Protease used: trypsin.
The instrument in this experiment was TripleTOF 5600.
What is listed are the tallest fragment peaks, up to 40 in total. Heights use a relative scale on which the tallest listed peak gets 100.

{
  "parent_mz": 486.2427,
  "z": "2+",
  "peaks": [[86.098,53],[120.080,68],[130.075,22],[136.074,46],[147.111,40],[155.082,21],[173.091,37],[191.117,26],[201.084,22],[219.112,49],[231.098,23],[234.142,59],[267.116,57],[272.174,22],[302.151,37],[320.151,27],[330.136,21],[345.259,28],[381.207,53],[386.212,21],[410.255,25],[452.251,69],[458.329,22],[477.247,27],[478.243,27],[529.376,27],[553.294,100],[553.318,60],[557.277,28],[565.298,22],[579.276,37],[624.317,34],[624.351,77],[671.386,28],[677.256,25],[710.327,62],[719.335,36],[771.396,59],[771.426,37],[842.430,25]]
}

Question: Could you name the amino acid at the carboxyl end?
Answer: Lysine, K.

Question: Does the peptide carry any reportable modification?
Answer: No, none.

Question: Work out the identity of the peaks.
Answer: imm. F at 120.080, y1 at 147.111, a2 at 173.091, b2 at 201.084, y2 at 234.142, a3 at 320.151, b3-H2O at 330.136, y3 at 381.207, y4 at 452.251, y5 at 553.294, y6 at 624.317, y7 at 771.396, y8 at 842.430

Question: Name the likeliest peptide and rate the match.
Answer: EAFATAFSK [confident]

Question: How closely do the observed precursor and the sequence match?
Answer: The calculated value is m/z 486.2453, and the resulting error is -5.3 ppm.